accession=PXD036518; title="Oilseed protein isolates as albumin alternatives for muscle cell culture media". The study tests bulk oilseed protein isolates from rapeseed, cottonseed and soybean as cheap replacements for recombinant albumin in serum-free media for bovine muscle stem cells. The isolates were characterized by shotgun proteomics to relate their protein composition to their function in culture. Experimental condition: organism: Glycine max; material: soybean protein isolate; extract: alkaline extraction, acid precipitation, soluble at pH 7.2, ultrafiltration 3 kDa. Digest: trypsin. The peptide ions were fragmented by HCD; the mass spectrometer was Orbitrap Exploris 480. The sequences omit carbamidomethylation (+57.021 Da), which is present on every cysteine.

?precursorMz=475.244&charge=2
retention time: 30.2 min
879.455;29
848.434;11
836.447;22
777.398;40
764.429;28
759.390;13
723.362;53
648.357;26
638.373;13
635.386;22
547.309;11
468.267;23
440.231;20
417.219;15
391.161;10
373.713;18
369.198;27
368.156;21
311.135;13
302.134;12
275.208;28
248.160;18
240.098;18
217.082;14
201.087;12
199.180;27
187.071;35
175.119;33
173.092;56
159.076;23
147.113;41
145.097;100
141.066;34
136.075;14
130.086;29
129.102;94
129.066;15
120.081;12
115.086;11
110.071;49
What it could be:
- TAETAEVTK - almost certain, 99%
Modified residues: none
Formula: C39H68N10O17
Calculated mass: 948.4764 Da
Backbone bonds with an ion: 6 of 8
Source protein: Late embryongenesis abundant protein (MP2, Q39871)
Species: Glycine max
Observed mass: 948.473 Da
Order taken from the database: A5-V7
Identified fragments: 145.097: a2, 129.102: y1-H2O, 173.092: b2, 147.113: y1, 777.398: y7, 130.086: y1-NH3, 648.357: y6, 248.160: y2, 759.390: y7-H2O, 302.134: b3, 547.309: y5, 848.434: y8